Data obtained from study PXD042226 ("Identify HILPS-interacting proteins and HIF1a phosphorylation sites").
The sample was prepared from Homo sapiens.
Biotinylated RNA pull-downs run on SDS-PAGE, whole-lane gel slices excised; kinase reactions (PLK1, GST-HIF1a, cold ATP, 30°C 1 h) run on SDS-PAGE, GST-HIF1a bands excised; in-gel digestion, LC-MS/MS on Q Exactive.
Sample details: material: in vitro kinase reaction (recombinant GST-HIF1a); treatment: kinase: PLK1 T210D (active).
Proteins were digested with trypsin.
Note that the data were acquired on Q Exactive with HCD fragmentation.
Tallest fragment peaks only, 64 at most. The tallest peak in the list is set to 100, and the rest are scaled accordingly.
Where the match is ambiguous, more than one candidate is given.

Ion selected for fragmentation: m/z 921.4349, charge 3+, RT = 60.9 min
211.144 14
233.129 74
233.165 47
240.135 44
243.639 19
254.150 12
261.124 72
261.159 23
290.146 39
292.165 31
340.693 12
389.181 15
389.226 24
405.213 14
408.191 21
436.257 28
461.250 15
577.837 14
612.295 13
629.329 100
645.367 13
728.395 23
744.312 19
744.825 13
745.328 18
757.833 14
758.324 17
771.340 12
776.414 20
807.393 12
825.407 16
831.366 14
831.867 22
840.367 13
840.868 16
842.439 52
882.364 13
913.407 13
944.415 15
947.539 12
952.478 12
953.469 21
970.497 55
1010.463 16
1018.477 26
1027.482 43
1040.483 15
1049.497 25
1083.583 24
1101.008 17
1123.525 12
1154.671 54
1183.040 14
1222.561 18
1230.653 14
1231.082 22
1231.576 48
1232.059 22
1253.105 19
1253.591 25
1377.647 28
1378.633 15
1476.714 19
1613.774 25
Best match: no peptide assigned
Measured neutral mass: 2761.283 Da